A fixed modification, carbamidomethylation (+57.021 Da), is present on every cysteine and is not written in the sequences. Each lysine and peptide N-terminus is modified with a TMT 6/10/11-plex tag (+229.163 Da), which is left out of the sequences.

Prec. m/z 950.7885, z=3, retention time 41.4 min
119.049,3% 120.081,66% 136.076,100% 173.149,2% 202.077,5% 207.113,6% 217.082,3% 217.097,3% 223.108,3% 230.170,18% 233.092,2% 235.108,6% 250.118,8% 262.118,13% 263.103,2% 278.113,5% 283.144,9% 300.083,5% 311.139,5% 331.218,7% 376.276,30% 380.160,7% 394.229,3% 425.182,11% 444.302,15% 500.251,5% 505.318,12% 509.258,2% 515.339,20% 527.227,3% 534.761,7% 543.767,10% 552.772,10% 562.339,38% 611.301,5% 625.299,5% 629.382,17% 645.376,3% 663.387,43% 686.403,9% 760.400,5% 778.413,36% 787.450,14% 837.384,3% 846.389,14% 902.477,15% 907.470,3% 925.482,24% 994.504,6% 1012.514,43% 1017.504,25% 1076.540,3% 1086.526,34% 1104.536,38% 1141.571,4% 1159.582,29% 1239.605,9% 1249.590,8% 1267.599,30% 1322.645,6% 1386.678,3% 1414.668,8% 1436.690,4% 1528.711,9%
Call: TIANGTDDSYFNYFSFDTGEK (prob. 0.99)
Modified residues: only the fixed ones; Monoisotopic mass: 2849.3438 Da; Bond coverage: 20 of 20; Source protein: T9SS type A sorting domain-containing protein (EU348_08870, A0A411DLN1); Protein positions: 196-216; Precursor neutral mass: 2849.344 Da; Order taken from the database: none
Assignments:
m/z 120.081: Imm-F
m/z 136.076: Imm-Y
m/z 207.113: internal-FS-CO
m/z 217.082: internal-TD
m/z 217.097: internal-FS-H2O
m/z 230.170: tag ion
m/z 235.108: internal-FS
m/z 250.118: internal-NY-CO
m/z 262.118: internal-FN
m/z 263.103: internal-FD
m/z 278.113: internal-NY
m/z 283.144: internal-YF-CO
m/z 311.139: internal-YF
m/z 331.218: b_1
m/z 376.276: y_1
m/z 425.182: internal-YFN
m/z 444.302: b_2
m/z 505.318: y_2
m/z 515.339: b_3
m/z 562.339: y_3
m/z 629.382: b_4
m/z 645.376: y_4-H2O
m/z 663.387: y_4
m/z 686.403: b_5
m/z 760.400: y_5-H2O
m/z 778.413: y_5
m/z 787.450: b_6
m/z 902.477: b_7
m/z 907.470: y_6-H2O
m/z 925.482: y_6
m/z 994.504: y_7-H2O
m/z 1012.514: y_7
m/z 1017.504: b_8
m/z 1076.540: a_9
m/z 1086.526: b_9-H2O
m/z 1104.536: b_9
m/z 1141.571: y_8-H2O
m/z 1159.582: y_8
m/z 1239.605: a_10
m/z 1249.590: b_10-H2O
m/z 1267.599: b_10
m/z 1322.645: y_9
m/z 1386.678: a_11
m/z 1414.668: b_11
m/z 1436.690: y_10
m/z 1528.711: b_12

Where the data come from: Source organism: Chryseobacterium sp. P567. Sample conditions: strain: WX1; material: cells; time: 24 h; medium: doxycycline degradation medium. The sample was digested using trypsin. Fragmentation by HCD; spectra measured on Orbitrap Exploris 480.